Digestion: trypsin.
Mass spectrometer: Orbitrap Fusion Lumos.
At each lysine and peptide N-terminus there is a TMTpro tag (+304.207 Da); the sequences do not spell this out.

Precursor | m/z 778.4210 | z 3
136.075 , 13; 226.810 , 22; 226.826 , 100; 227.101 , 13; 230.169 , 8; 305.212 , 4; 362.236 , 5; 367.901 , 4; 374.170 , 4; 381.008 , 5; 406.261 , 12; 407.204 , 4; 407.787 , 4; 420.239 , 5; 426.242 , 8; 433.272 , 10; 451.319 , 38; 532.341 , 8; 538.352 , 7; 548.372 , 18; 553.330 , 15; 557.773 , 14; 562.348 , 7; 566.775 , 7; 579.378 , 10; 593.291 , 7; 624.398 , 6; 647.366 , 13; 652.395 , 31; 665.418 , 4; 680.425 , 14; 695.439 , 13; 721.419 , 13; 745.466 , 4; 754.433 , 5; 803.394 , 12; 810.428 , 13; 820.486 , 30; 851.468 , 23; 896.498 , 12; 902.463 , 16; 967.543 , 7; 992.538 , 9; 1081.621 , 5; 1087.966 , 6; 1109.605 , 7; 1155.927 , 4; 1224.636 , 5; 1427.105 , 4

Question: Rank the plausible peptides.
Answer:
1) GAVN(deam)YLSVPEFPTDSK, probability 99%

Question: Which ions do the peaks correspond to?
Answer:
- y1 +K, 451.319
- y2 +S, 538.352
- y4 +TD, 754.433
- y5 +P, 851.468
- y5++, 426.242
- y8 +PEF, 1224.636
- b1 +G, 362.236
- b2 +A, 433.272
- b3 +V, 532.341
- b4 +N(deam), 647.366
- b5 +Y, 810.428
- b8 +LSV, 1109.605
- b7-H2O, 992.538
- a8, 1081.621
- internal-PEF, 374.170
- imm Y, 136.075
- cleaved tag, 305.212